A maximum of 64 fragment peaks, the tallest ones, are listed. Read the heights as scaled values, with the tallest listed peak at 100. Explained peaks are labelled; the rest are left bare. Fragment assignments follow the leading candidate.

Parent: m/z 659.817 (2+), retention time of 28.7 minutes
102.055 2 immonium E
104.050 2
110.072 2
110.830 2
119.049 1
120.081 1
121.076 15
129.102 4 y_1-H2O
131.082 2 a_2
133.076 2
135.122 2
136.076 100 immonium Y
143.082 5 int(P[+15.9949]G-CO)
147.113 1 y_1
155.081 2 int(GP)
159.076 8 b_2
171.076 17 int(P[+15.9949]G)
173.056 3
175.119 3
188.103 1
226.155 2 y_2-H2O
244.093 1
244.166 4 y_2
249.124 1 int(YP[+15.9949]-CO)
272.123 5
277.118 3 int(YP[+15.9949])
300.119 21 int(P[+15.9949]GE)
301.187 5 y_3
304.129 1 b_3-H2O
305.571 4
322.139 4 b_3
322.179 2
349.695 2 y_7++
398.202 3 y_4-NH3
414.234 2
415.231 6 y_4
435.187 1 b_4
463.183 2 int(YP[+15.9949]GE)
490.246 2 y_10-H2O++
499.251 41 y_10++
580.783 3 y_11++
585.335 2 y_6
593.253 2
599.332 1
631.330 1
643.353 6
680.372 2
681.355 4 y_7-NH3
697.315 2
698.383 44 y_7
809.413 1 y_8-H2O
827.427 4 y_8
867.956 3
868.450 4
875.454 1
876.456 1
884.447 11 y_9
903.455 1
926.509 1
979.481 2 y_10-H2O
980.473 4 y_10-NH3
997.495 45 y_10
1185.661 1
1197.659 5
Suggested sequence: TGYP[+15.9949]GEP[+15.9949]GLNGPK, probability 90%
Modified residues: oxidation on P4 and oxidation on P7
Calculated monoisotopic mass: 1317.6201 Da
Bonds covered: 10 of 12
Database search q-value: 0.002
Protein's organism: Mus musculus
Measured neutral mass: 1317.619 Da
Order taken from the database: T1-G2, G8-L9

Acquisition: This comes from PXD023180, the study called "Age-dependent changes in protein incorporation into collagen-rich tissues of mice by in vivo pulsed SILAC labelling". Organism(s): Mus musculus. The sample: treatment: pulsed SILAC heavy lysine diet. Digestion: trypsin. Fragmentation mode: HCD.